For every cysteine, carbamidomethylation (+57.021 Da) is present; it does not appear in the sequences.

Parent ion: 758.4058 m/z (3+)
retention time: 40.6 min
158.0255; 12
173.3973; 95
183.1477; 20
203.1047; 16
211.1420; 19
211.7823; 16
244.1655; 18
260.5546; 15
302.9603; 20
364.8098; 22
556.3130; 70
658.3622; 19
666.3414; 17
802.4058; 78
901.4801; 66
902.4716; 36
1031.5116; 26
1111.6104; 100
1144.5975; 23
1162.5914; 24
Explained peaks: [(183.15, "int(PI-CO)"), (211.14, "int(PI)"), (244.17, "y2"), (556.31, "y11++"), (802.41, "y8"), (901.48, "y9"), (1031.51, "b10-H2O"), (1111.61, "y11"), (1144.60, "b11-H2O"), (1162.59, "b11")]
Candidate sequences:
1. FISPIESTSSIPIVGANSTQPK - tentative, 60%
Precursor neutral mass: 2272.196 Da

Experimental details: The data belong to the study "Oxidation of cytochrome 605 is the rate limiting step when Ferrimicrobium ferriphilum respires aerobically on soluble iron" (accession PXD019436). This sample is of Ferrimicrobium acidiphilum DSM 19497 origin. Sample conditions: run type: fraction series; strain: DSM 19497; material: cells; fraction: basic reverse phase fraction 02. Digestion of the proteins employed trypsin. For these measurements the instrument was Orbitrap Fusion and fragmentation was done by HCD.